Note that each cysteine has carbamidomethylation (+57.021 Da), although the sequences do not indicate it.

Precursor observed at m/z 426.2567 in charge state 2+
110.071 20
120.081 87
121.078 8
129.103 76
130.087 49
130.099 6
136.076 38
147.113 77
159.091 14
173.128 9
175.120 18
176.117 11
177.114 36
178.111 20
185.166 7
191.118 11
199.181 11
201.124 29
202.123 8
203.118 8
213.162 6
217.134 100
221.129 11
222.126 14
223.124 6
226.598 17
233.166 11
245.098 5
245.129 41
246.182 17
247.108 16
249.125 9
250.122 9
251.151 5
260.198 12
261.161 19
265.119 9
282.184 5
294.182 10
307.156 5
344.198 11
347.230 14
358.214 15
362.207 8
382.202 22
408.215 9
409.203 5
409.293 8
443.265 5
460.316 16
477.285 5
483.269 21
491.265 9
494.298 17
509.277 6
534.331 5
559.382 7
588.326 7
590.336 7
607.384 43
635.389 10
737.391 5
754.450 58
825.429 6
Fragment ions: 147.113 is y1, 246.182 is y2, 347.230 is y3, 494.298 is y4, 607.384 is y5, 754.450 is y6, 245.129 is b2, 358.214 is b3, 129.103 is y1-H2O, 130.087 is y1-NH3, 588.326 is b5-H2O, 217.134 is a2, 173.128 is internal-TV-CO, 201.124 is internal-TV, 221.129 is internal-FT-CO, 233.166 is internal-FL-CO, 249.125 is internal-FT, 261.161 is internal-FL, 344.198 is internal-LFT-H2O, 362.207 is internal-LFT, 509.277 is internal-FLFT, 120.081 is Imm-F
ID: PFLFTVK (0.99)
Calculated mass: 850.4953 Da
Precursor mass error: +4.2 ppm
Backbone bonds with an ion: 6 of 6
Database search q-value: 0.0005
Stretches of unproven order: none

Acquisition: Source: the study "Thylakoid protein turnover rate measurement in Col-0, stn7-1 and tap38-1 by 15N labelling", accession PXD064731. The sample is from Arabidopsis thaliana. Sample conditions: strain: Col-0; genotype: wild type; treatment: 15N metabolic labelling. The digesting enzyme was trypsin. These are HCD spectra acquired on Orbitrap Exploris 240.